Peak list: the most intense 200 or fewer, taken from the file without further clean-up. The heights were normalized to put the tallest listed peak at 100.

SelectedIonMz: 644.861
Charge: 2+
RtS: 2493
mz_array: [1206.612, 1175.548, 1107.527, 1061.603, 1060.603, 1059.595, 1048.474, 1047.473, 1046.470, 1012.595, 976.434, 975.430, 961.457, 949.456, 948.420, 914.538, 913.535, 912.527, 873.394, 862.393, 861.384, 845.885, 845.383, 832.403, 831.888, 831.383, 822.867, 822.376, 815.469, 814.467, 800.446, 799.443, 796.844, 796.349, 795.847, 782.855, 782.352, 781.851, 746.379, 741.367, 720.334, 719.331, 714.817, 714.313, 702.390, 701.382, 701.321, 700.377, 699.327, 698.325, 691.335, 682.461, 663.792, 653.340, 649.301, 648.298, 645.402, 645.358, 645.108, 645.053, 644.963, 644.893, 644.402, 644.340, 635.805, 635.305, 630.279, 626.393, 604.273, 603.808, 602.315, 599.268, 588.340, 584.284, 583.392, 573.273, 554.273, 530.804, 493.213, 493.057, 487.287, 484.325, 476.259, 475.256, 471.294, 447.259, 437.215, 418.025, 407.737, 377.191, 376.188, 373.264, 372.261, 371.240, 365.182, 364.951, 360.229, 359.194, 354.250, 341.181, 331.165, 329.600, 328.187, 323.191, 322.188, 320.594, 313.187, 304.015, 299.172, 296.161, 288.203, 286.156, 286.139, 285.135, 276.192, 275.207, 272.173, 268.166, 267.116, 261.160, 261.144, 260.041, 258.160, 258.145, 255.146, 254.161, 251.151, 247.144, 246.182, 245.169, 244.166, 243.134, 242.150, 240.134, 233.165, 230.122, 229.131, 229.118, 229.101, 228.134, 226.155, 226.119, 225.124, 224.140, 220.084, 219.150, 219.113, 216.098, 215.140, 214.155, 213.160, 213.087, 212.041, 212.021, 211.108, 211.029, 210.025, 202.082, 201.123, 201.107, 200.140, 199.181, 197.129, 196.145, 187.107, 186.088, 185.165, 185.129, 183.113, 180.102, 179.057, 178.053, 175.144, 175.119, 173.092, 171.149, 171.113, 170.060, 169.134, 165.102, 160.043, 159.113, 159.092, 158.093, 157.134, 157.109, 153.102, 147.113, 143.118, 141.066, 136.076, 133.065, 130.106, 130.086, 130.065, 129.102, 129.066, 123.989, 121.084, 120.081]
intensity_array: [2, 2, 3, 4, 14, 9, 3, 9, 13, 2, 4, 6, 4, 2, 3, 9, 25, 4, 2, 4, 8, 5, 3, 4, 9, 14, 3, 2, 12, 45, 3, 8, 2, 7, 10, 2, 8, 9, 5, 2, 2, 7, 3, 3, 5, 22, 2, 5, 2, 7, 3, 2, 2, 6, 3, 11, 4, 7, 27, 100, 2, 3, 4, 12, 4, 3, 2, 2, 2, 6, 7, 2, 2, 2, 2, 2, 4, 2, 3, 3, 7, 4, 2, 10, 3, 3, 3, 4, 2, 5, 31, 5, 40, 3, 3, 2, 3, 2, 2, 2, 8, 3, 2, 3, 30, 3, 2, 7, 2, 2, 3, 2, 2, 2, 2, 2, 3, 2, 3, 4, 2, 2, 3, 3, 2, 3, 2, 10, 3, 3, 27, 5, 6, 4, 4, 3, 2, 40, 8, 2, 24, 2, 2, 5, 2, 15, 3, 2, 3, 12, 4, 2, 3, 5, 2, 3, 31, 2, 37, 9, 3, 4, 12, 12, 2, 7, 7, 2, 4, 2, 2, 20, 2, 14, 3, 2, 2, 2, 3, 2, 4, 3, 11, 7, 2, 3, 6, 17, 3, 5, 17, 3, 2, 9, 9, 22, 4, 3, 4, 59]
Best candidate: DLFVIVDDPKK
Estimated probability: 98%
Close rivals: none in contention
Modifications: none
Elemental formula: C60H97N13O18
Calculated mass: 1287.7075 Da
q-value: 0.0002
Protein: Sorting nexin-30 (SNX30, Q5VWJ9)
Residues: 90-100
Neutral mass: 1287.707 Da
Matched peaks: Imm-F (120.081), Imm-F isotope (121.084), y1-H2O (129.102), y1-NH3 (130.086), y1-H2O isotope (130.106), y1 (147.113), a2 (201.123), b2-H2O (211.108), b2 (229.118), b2 isotope (230.122), y2 (275.207), internal-IVD (328.187), internal-DPK (341.181), y3-H2O (354.250), internal-LFV (360.229), y3 (372.261), y3 isotope (373.264), b3 (376.188), b3 isotope (377.191), y7++ (407.737), a4 (447.259), b4 (475.256), b4 isotope (476.259), y4 (487.287), y9++ (530.804), b5 (588.340), y5 (602.315), y6 (701.382), y6 isotope (702.390), y7 (814.467), y7 isotope (815.469), y8 (913.535), y8 isotope (914.538), y9 (1060.603), y9 isotope (1061.603)
Likely also present: QLANYNFDFR, 2+, precursor 644.31. Ions: y1 (175.119), b2 (242.150), b3 (313.187), y2 (322.188), y3 (437.215), y4 (584.284), y5 (698.325), y6 (861.384), y7 (975.430), y8 (1046.470)

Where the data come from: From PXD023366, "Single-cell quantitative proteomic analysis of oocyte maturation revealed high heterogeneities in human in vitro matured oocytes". Sample organism: Homo sapiens. Sample details: material: oocyte (single cell); time: metaphase II; treatment: in vitro maturation. The digesting enzyme was trypsin. The peptide ions were fragmented by HCD; the mass spectrometer was Q Exactive HF.